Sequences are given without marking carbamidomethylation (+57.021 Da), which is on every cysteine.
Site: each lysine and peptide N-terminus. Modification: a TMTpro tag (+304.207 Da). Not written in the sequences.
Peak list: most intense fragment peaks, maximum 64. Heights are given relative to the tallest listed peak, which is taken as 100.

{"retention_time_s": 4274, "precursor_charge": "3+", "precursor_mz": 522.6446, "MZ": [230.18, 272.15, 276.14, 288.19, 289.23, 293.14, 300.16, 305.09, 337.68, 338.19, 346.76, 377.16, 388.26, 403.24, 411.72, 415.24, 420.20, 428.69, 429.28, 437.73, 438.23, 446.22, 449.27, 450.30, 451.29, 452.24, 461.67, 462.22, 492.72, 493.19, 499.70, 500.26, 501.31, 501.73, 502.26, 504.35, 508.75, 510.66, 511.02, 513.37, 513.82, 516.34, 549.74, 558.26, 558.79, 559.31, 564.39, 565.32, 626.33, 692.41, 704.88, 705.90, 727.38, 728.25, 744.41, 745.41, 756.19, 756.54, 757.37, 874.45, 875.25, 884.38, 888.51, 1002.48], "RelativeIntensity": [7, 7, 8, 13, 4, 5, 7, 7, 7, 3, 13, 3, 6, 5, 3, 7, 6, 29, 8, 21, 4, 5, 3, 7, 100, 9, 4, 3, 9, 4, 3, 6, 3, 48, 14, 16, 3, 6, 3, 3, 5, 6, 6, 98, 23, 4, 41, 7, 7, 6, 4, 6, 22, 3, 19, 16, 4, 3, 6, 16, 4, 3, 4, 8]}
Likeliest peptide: TGYTFQLK
P(correct): 99%
Also possible: -
PTMs: only the fixed ones; Formula: C61[13C]14H118N12[15N]4O19; Calculated monoisotopic mass: 1564.9110 Da; Share of listed intensity explained: 59%; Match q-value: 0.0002; From protein: Uncharacterized protein (KY5_6407c, A0A291QJ05); Protein's organism: Streptomyces formicae; Order not fixed by the main ion series: T1-Y3
Fragment matches: 346.76 = y3++, 428.69 = b5-H2O++, 437.73 = b5++, 451.29 = y1+, 452.24 = y1+ 13C, 492.72 = b6-H2O++, 501.73 = b6++, 558.26 = b7++, 564.39 = y2+, 565.32 = y2+ 13C, 626.33 = b3+, 692.41 = y3+, 727.38 = b4+, 728.25 = b4+ 13C, 874.45 = b5+, 1002.48 = b6+

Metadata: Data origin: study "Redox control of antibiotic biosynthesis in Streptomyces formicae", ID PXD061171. Biological source: Streptomyces formicae. The digesting enzyme was trypsin. Setup: Orbitrap Eclipse, CID. Fragment m/z values are accurate only to about 0.5.